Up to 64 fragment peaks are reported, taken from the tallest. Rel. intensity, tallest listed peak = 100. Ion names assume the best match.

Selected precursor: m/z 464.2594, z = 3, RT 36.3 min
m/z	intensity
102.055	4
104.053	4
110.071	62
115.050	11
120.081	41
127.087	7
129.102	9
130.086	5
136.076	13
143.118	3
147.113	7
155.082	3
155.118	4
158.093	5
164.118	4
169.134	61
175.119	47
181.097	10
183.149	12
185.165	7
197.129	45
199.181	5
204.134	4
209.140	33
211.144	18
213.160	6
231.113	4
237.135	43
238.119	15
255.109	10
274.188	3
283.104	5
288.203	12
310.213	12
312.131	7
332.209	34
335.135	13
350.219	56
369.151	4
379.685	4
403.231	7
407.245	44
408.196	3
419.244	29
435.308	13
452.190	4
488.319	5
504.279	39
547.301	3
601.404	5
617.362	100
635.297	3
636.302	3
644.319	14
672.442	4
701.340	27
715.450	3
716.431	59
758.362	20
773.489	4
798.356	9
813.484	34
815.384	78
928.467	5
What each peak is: y1 +R at 175.119; y2 +L at 288.203; y3 +M at 419.244; y5 +GA at 547.301; y6 +D(-h2o) at 644.319; y7 +G at 701.340; y8 +G at 758.362; y8++ at 379.685; y9 +G at 815.384; y9++ at 408.196; y10 +I at 928.467; b2 +HV at 237.135; b3 +L at 350.219; y1-NH3 at 158.093; y9-NH3 at 798.356; b3-H2O at 332.209; a2 at 209.140; GG internal at 115.050; VL-CO internal at 185.165; VL internal at 213.160; GD(-h2o)GA internal at 283.104; immonium M at 104.053; immonium H at 110.071
Peptide call: HVLIIGGGD(-h2o)GAMLR
How sure: strong
Monoisotopic mass: 1389.7551 Da | Precursor error: +0.9 ppm | Bonds covered: 11 of 13 | Precursor neutral mass: 1389.756 Da

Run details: Digestion: trypsin. The method of fragmentation was HCD.